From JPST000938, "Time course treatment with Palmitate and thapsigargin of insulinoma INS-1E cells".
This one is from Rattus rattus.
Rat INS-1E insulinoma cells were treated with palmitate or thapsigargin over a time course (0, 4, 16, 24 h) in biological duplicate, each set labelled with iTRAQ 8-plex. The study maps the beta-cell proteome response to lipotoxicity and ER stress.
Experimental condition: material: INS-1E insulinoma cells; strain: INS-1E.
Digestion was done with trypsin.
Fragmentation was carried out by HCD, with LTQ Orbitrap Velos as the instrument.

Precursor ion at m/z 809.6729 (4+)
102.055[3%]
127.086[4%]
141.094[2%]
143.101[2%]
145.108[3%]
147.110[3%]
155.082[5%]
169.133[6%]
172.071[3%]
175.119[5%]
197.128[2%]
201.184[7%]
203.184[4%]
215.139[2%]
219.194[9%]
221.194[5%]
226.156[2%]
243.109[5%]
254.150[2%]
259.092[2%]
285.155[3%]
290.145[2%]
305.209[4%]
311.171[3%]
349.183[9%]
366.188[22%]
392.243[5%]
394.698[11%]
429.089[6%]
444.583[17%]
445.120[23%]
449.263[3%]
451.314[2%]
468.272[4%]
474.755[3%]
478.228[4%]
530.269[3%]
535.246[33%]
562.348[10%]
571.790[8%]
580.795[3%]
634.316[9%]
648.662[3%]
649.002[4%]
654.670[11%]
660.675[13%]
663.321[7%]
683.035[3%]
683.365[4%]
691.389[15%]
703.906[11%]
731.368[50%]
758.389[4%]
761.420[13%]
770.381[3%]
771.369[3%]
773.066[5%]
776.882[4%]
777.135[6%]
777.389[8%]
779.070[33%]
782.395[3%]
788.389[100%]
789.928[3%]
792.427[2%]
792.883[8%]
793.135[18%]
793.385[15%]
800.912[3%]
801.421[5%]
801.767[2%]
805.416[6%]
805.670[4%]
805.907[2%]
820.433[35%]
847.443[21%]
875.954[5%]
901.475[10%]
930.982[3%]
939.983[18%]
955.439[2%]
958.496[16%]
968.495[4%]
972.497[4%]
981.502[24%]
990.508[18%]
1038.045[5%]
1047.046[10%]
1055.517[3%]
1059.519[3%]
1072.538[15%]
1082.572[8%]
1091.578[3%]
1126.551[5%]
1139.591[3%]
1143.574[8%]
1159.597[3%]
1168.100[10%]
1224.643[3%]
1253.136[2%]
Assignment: (itraq8)-SGLEEPGK(itraq8)DGDGQTLANGLGPVGESSR (0.99)
Chemical formula: C121[13C]14H223N39[15N]2O50; Monoisotopic mass: 3234.6578 Da; Explained intensity: 67%; Cleavages seen: 23 of 26; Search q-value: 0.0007; Measured neutral mass: 3234.662 Da
Peak assignments:
y8+ 788.39
y7+ 731.37
b5+ 820.43
y5+ 535.25
b14-H2O++ 981.50
y7++ 366.19
b11++ 847.44
b13++ 939.98
b14++ 990.51
y10+ 958.50
b4+ 691.39
y11+ 1072.54
b9++ 761.42
b8++ 703.91
y8++ 394.70
b18++ 1168.10
b15++ 1047.05
b3+ 562.35
y9+ 901.48
y6+ 634.32
y3+ 349.18
b16++ 1082.57
y12+ 1143.57
PV-CO internal 169.13
p-NH3++++ 805.42
b15-H2O++ 1038.05
PG internal 155.08
y12-NH3+ 1126.55
ANG internal 243.11
b1+ 392.24
b12++ 875.95
y1+ 175.12
p-NH3++++ isotope 805.67
intact tag 305.21
PG-CO internal 127.09
y4+ 478.23
b2+ 449.26
b13-H2O++ 930.98
GPVG internal 311.17
b18-NH3++ 1159.60
b10++ 789.93
Imm-E 102.06
b17++ 1139.59
b19++ 1224.64
y8-NH3+ 771.37
NG internal 172.07
y8-H2O+ 770.38
NGL internal 285.16
y11-NH3+ 1055.52
PV internal 197.13
GPV internal 254.15
TL internal 215.14
EE internal 259.09